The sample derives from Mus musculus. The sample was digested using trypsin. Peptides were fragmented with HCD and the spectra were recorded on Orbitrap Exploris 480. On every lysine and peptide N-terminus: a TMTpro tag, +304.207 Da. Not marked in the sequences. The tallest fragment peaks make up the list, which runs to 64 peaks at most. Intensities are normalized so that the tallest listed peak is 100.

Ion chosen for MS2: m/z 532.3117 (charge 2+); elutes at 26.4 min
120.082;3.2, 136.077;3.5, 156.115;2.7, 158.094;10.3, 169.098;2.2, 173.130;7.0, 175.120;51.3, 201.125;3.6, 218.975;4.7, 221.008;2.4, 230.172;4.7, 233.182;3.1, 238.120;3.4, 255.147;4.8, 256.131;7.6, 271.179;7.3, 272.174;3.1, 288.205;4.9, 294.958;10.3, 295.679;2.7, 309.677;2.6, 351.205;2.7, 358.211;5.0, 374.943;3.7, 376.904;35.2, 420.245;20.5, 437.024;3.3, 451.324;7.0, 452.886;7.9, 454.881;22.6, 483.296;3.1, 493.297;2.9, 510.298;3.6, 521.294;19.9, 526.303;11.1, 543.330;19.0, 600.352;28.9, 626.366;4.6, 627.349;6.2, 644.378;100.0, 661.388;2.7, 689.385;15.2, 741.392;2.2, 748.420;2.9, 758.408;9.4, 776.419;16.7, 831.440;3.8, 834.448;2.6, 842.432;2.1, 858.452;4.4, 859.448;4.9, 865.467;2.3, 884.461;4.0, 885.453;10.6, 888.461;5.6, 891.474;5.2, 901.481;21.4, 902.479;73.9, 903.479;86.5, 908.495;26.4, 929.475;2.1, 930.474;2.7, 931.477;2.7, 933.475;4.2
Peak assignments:
175.120,y1 +R
288.205,y2 +L
543.330,y5 +PAS
644.378,y6 +T
420.245,b1 +D
521.294,b2 +T
689.385,b4 +PA
776.419,b5 +S
158.094,y1-17
271.179,y2-17
358.211,y3-17
526.303,y5-17
626.366,y6-18
627.349,y6-17
758.408,b5-18
493.297,a2
661.388,a4
748.420,a5
238.120,int(PAS-18)
256.131,int(PAS)
Plausible peptides: {"DTPASLR": "very strong"}
Monoisotopic mass: 1062.5994 Da; Error: +8.9 ppm; Matched intensity: 42%; Bond coverage: 5 of 6; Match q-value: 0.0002; Observed mass: 1062.609 Da; Order not fixed by the main ion series: P3-A4